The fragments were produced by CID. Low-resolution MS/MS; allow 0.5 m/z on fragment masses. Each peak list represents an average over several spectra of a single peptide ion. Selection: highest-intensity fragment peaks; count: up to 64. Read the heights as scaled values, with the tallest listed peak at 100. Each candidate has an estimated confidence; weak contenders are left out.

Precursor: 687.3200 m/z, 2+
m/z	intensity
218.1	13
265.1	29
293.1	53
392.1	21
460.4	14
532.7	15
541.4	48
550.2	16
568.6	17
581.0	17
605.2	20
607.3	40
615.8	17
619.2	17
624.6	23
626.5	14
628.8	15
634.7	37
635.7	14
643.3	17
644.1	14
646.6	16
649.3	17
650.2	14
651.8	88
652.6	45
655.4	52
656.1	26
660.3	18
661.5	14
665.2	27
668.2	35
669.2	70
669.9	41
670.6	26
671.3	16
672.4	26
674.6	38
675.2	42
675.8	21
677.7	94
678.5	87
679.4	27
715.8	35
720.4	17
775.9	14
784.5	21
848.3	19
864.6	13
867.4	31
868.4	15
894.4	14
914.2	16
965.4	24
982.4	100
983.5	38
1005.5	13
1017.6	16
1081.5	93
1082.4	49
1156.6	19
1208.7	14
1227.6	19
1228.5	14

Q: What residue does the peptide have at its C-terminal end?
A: Lysine, symbol K.

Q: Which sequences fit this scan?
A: YEVDM(ox)LM(ox)EIAK
Confidence in the match: high

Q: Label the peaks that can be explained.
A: {"y8": 982.4, "y9": 1081.5, "b2": 293.1, "y9 M+1": 1082.4, "y9^2": 541.4, "y5": 607.3, "y8 M+1": 983.5, "y7": 867.4, "a2": 265.1, "y8-NH3": 965.4, "b3": 392.1, "b10": 1227.6, "b9": 1156.6, "y6": 720.4, "b7": 914.2, "y7 M+1": 868.4, "b10 M+1": 1228.5, "y4": 460.4, "y2": 218.1}

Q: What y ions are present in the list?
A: y2, y4, y5, y6, y7, y8 and y9.

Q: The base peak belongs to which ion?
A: mz=982.4; ion=y8; description=the last 8 residues (DMLMEIAK), charge 1+

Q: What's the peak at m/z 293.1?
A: You are looking at b2 at m/z 293.1, which corresponds to the first 2 residues (YE), charge 1+.